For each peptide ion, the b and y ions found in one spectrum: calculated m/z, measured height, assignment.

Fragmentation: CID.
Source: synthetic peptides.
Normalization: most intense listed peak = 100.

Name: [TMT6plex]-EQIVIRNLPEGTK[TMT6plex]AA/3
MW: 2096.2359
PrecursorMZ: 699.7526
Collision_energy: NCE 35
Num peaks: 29
359.213 14 b1
451.761 10 y7++
484.808 29 b6++
487.271 22 b2
518.350 10 y3
541.830 24 b7++
565.324 2 y9++
598.372 29 b8++
600.355 47 b3
619.398 14 y4
643.375 12 y10++
646.898 19 b9++
676.419 100 y5
711.419 34 b10++
739.930 3 b11++
749.451 24 y12++
790.454 9 b12++
805.462 10 y6
805.993 24 y13++
812.508 21 b5
870.022 57 y14++
902.514 76 y7
968.609 9 b6
1004.601 2 b14++
1015.599 12 y8
1082.652 3 b7
1129.641 12 y9
1195.736 9 b8
1421.831 2 b10

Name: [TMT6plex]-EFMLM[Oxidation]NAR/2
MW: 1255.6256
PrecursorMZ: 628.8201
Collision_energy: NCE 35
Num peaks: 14
246.156 11 y2
359.213 61 b1
360.199 36 y3
376.183 56 y6++
449.717 17 y7++
506.281 47 b2
507.234 33 y4
637.322 58 b3
750.406 100 b4
751.359 83 y6
897.441 22 b5
898.427 72 y7
1011.484 17 b6
1082.521 39 b7

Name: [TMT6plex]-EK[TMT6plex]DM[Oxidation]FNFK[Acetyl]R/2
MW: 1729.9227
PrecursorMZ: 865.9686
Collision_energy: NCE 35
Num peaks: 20
345.224 3 y2
359.213 4 b1
377.206 3 y5++
492.293 4 y3
606.336 4 y4
620.326 2 b6++
686.866 20 y8++
693.860 9 b7++
716.471 8 b2
753.404 6 y5
778.913 11 b8++
831.498 100 b3
900.440 43 y6
978.533 2 b4
1015.467 8 y7
1125.601 2 b5
1239.644 4 b6
1372.724 3 y8
1386.713 2 b7
1556.818 10 b8

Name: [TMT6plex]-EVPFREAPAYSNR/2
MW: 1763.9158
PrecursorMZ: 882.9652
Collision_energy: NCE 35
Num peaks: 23
359.213 13 b1
376.194 2 y3
458.281 12 b2
539.257 1 y4
613.840 2 b9++
654.328 8 y11++
695.372 11 b10++
702.402 2 b4
703.862 100 y12++
707.347 7 y6
738.888 3 b11++
778.384 17 y7
795.909 17 b12++
858.503 6 b5
907.427 5 y8
987.546 9 b6
1058.583 4 b7
1226.673 2 b9
1307.649 1 y11
1389.736 4 b10
1406.718 2 y12
1476.768 1 b11
1590.811 6 b12

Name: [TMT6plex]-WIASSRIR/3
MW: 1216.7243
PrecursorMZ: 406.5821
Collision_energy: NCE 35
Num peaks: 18
175.119 27 y1
266.172 4 y4++
288.203 14 y2
309.688 9 y5++
345.206 7 y6++
401.748 12 y7++
416.250 19 b1
444.304 4 y3
465.772 72 b6++
522.314 19 b7++
529.334 54 b2
531.336 100 y4
600.371 32 b3
618.368 7 y5
687.403 5 b4
689.405 5 y6
774.435 2 b5
802.489 2 y7

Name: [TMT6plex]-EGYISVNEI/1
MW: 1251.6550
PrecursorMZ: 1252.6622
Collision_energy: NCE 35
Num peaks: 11
359.213 4 b1
416.234 8 b2
561.288 1 y5
579.298 52 b3
674.372 1 y6
692.382 63 b4
779.414 63 b5
837.435 1 y7
878.482 48 b6
992.525 49 b7
1121.568 100 b8

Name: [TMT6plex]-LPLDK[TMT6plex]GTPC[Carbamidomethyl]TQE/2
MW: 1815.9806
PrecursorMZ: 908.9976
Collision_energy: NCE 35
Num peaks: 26
343.254 38 b1
377.167 2 y3
440.307 2 b2
537.197 2 y4
541.852 3 b6++
553.391 5 b3
592.376 14 b7++
632.806 1 y9++
634.250 36 y5
640.903 1 b8++
668.418 100 b4
720.918 16 b9++
735.298 3 y6
737.874 18 y11++
771.442 19 b10++
792.319 2 y7
835.471 40 b11++
1025.676 11 b5
1082.697 7 b6
1149.577 98 y8
1183.745 37 b7
1264.604 8 y9
1377.688 2 y10
1440.828 1 b9
1474.741 79 y11
1541.876 1 b10

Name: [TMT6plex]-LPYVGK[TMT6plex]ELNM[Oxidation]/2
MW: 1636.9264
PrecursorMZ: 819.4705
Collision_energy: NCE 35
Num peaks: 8
343.254 78 b1
623.384 22 b7++
648.347 22 y9++
679.926 33 b8++
702.439 22 b4
736.948 67 b9++
936.502 22 y6
1295.687 100 y9

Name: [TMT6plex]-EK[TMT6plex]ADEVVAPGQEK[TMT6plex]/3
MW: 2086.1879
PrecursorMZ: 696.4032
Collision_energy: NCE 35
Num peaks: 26
359.213 1 b1
376.276 7 y1
394.229 18 y5++
429.748 6 y6++
451.771 30 b4++
479.282 3 y7++
505.318 6 y2
516.292 15 b5++
565.827 30 b6++
593.337 1 y9++
615.361 42 b7++
633.377 5 y3
650.851 100 y10++
686.370 26 y11++
690.398 7 y4
727.916 1 b10++
787.508 59 b3
791.946 5 b11++
856.467 21 b12++
858.488 15 y6
957.557 8 y7
1056.625 1 y8
1130.646 3 b6
1185.668 7 y9
1229.714 6 b7
1300.751 11 b8

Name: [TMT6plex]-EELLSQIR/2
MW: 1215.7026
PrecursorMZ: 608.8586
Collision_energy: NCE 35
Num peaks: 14
175.119 15 y1
288.203 9 y2
359.213 42 b1
416.262 9 y3
488.255 85 b2
503.294 38 y4
601.339 82 b3
616.378 22 y5
714.424 100 b4
729.462 78 y6
801.456 39 b5
858.504 59 y7
929.514 91 b6
1042.598 60 b7

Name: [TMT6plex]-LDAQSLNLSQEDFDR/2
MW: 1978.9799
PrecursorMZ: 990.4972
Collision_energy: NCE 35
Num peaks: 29
343.254 13 b1
437.214 49 y3
458.281 100 b2
529.318 18 b3
552.241 20 y4
657.377 41 b4
681.284 6 y5
726.342 15 y12++
744.409 27 b5
761.860 3 y13++
809.342 8 y6
819.374 1 y14++
857.493 27 b6
896.374 38 y7
971.536 34 b7
1009.458 20 y8
1084.620 46 b8
1123.501 36 y9
1171.652 16 b9
1236.585 20 y10
1299.711 11 b10
1323.618 44 y11
1428.753 21 b11
1451.676 10 y12
1522.713 96 y13
1543.780 55 b12
1637.740 28 y14
1690.849 4 b13
1805.875 43 b14

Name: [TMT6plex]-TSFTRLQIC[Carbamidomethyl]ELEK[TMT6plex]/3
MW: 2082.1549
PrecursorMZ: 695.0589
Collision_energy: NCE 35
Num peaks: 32
331.218 14 b1
376.276 81 y1
411.737 19 b5++
418.250 14 b2
454.241 5 y5++
468.279 5 b6++
505.318 67 y2
532.309 38 b7++
565.318 33 b3
574.813 24 y7++
588.851 14 b8++
618.402 90 y3
631.355 5 y8++
666.366 52 b4
668.866 29 b9++
733.387 71 b10++
747.445 48 y4
759.929 19 y10++
789.929 48 b11++
822.467 5 b5
833.463 29 y11++
854.451 67 b12++
876.979 100 y12++
907.476 76 y5
935.551 5 b6
1020.560 29 y6
1063.610 10 b7
1148.618 14 y7
1176.694 10 b8
1261.702 10 y8
1465.767 10 b10
1707.894 5 b12